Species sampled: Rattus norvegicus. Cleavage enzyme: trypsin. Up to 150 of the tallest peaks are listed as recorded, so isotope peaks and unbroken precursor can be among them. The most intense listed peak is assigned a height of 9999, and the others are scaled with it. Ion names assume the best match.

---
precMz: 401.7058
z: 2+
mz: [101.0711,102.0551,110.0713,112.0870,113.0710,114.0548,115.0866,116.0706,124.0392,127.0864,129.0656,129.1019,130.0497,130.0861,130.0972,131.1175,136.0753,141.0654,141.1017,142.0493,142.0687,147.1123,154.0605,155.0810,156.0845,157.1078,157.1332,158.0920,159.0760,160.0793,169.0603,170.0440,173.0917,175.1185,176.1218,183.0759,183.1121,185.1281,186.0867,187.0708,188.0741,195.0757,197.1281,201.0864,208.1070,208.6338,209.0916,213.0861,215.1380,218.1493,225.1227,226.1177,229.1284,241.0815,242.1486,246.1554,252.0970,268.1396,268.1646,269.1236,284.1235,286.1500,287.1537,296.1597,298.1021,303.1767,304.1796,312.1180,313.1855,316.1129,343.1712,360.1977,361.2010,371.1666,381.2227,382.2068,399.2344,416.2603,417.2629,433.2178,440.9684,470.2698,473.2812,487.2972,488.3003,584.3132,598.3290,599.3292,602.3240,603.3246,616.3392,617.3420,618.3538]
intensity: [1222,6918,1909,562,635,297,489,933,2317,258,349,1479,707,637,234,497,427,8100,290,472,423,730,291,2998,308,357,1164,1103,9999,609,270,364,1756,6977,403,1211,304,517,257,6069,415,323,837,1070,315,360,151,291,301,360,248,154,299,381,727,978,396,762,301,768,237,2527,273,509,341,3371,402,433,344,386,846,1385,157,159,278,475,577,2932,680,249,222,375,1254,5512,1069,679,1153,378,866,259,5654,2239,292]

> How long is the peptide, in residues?
Its length is 7 residues.

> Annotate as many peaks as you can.
175.1185	y1
303.1767	y2
416.2603	y3
487.2972	y4
616.3392	y5
187.0708	b2
316.1129	b3
157.1078	y1-H2O
158.0920	y1-NH3
286.1500	y2-NH3
399.2344	y3-NH3
470.2698	y4-NH3
598.3290	y5-H2O
169.0603	b2-H2O
298.1021	b3-H2O
159.0760	a2
157.1332	int AL-CO
173.0917	int EA-CO
183.0759	int EA-H2O
185.1281	int AL
201.0864	int EA
242.1486	int LQ
313.1855	int ALQ
101.0711	immonium Q
102.0551	immonium E
112.0870	immonium R-NH3
160.0793	a2 13C
176.1218	y1 13C
188.0741	b2 13C
287.1537	y2-NH3 13C
304.1796	y2 13C
417.2629	y3 13C
488.3003	y4 13C
599.3292	y5-H2O 13C
617.3420	y5 13C

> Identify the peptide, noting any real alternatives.
GEEALQR (0.99)

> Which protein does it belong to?
Hemoglobin subunit alpha-1/2 (Hba1, P01946), residues 26 to 32; number of other genes with the same peptide: 4.

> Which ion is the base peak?
Ion: a2. m/z: 159.0760. Corresponds to the first 2 residues (GE), charge 1+, minus CO.